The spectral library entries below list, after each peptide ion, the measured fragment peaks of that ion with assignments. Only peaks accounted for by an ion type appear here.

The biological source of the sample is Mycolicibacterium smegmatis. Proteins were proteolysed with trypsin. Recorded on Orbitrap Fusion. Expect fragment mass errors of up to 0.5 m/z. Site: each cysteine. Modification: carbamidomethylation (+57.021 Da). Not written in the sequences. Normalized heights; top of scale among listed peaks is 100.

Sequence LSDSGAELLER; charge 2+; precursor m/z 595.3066
1. 157.07 = 51 (y1-H2O+)
2. 173.17 = 61 (a2+)
3. 175.13 = 86 (y1+)
4. 201.15 = 30 (b2+)
5. 298.11 = 18 (b3-H2O+)
6. 304.18 = 14 (y2+)
7. 316.11 = 18 (b3+)
8. 417.26 = 31 (y3+)
9. 530.35 = 53 (y4+)
10. 659.47 = 45 (y5+)
11. 730.45 = 21 (y6+)
12. 787.53 = 69 (y7+)
13. 788.49 = 22 (y7+ 13C)
14. 874.48 = 93 (y8+)
15. 875.45 = 27 (y8+ 13C)
16. 989.58 = 100 (y9+)
17. 990.53 = 29 (y9+ 13C)
18. 1058.54 = 18 (y10-H2O+)
19. 1076.57 = 90 (y10+)
20. 1077.59 = 31 (y10+ 13C)
Conf.: 99%

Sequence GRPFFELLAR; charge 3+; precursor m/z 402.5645
1. 120.21 = 81 (Imm-F)
2. 156.17 = 6 (b3++)
3. 157.11 = 14 (y1-H2O+)
4. 158.07 = 32 (y1-NH3+)
5. 175.11 = 100 (y1+)
6. 197.17 = 73 (b2-NH3+)
7. 214.23 = 28 (b2+)
8. 229.20 = 29 (y2-NH3+)
9. 246.20 = 56 (y2+)
10. 359.24 = 90 (y3+)
11. 360.31 = 18 (y3+ 13C)
12. 458.33 = 61 (b4+)
13. 459.27 = 14 (b4+ 13C)
14. 472.36 = 78 (y4+)
15. 473.37 = 14 (y4+ 13C)
16. 601.35 = 37 (y5+)
17. 734.41 = 34 (b6+)
18. 735.47 = 14 (b6+ 13C)
Conf.: 99%

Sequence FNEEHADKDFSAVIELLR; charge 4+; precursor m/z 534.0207
1. 120.21 = 35 (Imm-F)
2. 157.11 = 6 (y1-H2O+)
3. 175.14 = 36 (y1+)
4. 201.18 = 9 (y3++)
5. 262.10 = 14 (b2+)
6. 271.18 = 11 (y2-NH3+)
7. 288.16 = 16 (y2+)
8. 322.31 = 6 (y5++)
9. 401.25 = 43 (y3+)
10. 402.22 = 10 (y3+ 13C)
11. 512.41 = 16 (y4-H2O+)
12. 530.36 = 100 (y4+)
13. 531.36 = 27 (y4+ 13C)
14. 543.61 = 8 (b9++)
15. 629.32 = 9 (a5+)
16. 643.42 = 73 (y5+)
17. 644.42 = 31 (y5+ 13C)
18. 687.51 = 14 (b12-H2O++)
19. 696.43 = 12 (b12++)
20. 728.32 = 12 (b6+)
21. 742.50 = 13 (y6+)
22. 743.44 = 6 (y6+ 13C)
23. 813.52 = 7 (y7+)
24. 843.30 = 7 (b7+)
25. 1086.46 = 6 (b9+)
Conf.: 99%